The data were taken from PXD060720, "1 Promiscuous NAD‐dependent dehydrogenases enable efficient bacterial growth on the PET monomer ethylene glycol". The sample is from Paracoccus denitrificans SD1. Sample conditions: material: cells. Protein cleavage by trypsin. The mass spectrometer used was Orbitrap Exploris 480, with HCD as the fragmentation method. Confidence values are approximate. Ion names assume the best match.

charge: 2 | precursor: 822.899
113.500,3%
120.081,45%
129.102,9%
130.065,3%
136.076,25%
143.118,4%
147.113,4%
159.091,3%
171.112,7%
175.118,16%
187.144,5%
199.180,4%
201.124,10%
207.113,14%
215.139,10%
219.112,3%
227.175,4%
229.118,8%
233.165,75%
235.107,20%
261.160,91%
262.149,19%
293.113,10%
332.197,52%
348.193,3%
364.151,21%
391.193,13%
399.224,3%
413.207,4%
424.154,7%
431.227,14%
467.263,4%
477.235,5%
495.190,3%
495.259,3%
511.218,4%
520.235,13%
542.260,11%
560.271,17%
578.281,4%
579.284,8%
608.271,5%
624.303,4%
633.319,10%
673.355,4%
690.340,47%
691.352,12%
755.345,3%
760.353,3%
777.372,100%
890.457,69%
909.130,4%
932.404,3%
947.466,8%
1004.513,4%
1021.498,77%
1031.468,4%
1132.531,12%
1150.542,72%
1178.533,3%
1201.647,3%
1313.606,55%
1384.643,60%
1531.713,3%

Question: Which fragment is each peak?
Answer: 175.118 [y1 +R], 262.149 [y2 +S], 391.193 [y3 +E], 520.235 [y4 +E], 633.319 [y5 +L], 690.340 [y6 +G], 777.372 [y7 +S], 890.457 [y8 +L], 1021.498 [y9 +M], 1150.542 [y10 +E], 1313.606 [y11 +Y], 1384.643 [y12 +A], 1531.713 [y13 +F], 261.160 [b2 +LF], 332.197 [b3 +A], 495.259 [b4 +Y], 624.303 [b5 +E], 755.345 [b6 +M], 760.353 [y7-NH3], 1132.531 [y10-H2O], 233.165 [a2], 467.263 [a4], 143.118 [internal-GL-CO], 171.112 [internal-GL], 201.124 [internal-LS], 207.113 [internal-AY-CO], 219.112 [internal-FA], 235.107 [internal-AY], 293.113 [internal-YE], 364.151 [internal-AYE], 424.154 [internal-YEM], 495.190 [internal-AYEM], 511.218 [internal-FAYE], 120.081 [immonium F], 136.076 [immonium Y]

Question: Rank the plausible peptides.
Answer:
* LFAYEMLSGLEESR (prob. 99%)

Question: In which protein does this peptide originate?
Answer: Transcriptional regulator, TetR family (Pden_1121, A1B135), residues 125 to 138.

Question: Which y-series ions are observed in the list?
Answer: y1, y2, y3, y4, y5, y6, y7, y8, y9, y10, y11, y12 and y13.